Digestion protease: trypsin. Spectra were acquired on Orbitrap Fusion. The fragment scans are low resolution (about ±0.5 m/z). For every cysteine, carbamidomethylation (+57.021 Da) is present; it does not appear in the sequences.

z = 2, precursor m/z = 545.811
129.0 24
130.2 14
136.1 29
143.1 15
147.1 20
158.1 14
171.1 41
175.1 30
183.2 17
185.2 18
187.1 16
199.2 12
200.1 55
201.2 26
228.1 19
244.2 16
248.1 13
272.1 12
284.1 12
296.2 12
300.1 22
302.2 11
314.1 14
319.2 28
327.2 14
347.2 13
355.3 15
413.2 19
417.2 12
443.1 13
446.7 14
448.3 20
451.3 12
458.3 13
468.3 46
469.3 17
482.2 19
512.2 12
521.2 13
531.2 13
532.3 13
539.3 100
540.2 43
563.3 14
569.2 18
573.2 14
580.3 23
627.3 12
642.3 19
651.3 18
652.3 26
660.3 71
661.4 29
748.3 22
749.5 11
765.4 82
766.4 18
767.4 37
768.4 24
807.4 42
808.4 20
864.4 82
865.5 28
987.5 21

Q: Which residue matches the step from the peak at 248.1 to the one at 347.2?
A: The gap equals 99.1 and corresponds to valine (V), which has a residue mass of 99.1.

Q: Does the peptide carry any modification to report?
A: No, none to report.

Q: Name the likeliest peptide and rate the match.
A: VALFPDTVTK
Estimated probability: 0.99

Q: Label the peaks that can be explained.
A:
- 147.1: y1 +K
- 248.1: y2 +T
- 347.2: y3 +V
- 448.3: y4 +T
- 563.3: y5 +D
- 660.3: y6 +P
- 807.4: y7 +F
- 171.1: b2 +VA
- 284.1: b3 +L
- 642.3: y6-H2O
- 413.2: b4-H2O
- 143.1: a2
- 661.4: y6 iso1
- 808.4: y7 iso1